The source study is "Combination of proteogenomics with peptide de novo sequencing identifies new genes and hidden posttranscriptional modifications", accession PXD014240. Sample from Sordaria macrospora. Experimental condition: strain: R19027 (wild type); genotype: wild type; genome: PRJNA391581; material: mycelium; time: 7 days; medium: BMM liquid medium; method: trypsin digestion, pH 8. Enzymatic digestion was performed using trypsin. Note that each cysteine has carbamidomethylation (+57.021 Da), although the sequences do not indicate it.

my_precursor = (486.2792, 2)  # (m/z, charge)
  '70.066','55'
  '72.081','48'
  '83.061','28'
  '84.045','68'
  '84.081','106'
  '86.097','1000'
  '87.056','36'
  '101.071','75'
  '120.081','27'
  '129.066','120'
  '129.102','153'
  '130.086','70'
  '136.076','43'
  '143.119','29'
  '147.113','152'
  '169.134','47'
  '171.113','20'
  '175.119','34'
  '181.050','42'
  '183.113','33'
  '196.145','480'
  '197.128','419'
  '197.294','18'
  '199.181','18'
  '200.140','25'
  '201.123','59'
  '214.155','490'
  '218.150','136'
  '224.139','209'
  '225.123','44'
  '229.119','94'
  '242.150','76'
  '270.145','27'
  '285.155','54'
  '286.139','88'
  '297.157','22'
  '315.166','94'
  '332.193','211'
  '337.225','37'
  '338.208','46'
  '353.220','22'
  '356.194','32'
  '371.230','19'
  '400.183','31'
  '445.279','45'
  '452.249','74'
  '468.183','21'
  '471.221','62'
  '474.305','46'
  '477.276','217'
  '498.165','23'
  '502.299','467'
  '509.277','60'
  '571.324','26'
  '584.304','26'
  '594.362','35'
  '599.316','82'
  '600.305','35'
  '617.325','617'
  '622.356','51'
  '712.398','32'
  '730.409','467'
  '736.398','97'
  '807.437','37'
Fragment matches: 147.113 is y1; 218.150 is y2; 332.193 is y3; 445.279 is y4; 502.299 is y5; 617.325 is y6; 730.409 is y7; 242.150 is b2; 129.102 is y1-H2O; 130.086 is y1-NH3; 200.140 is y2-H2O; 201.123 is y2-NH3; 315.166 is y3-NH3; 599.316 is y6-H2O; 600.305 is y6-NH3; 712.398 is y7-H2O; 224.139 is b2-H2O; 225.123 is b2-NH3; 337.225 is b3-H2O; 338.208 is b3-NH3; 452.249 is b4-H2O; 509.277 is b5-H2O; 622.356 is b6-H2O; 736.398 is b7-H2O; 807.437 is b8-H2O; 101.071 is a1; 214.155 is a2; 477.276 is prec-H2O++; 143.119 is int(GL-CO); 171.113 is int(GL); 229.119 is int(LD); 285.155 is int(GLN); 286.139 is int(LDG); 356.194 is int(GLNA); 400.183 is int(DGLN); 84.045 is immonium Q-NH3; 84.081 is immonium K-NH3; 86.097 is immonium L/I; 87.056 is immonium N
Leading candidate: QILDGLNAK [0.99]
Mods: none | Chemical formula: C42H74N12O14 | Mass error: -0.9 ppm | Share of listed intensity explained: 77% | Cleavages seen: 7 of 8 | Protein: Glutaredoxin domain-containing protein (SMACR_03922, A0A8S9A1F4) | Protein positions: 121-129 | Species: Sordaria macrospora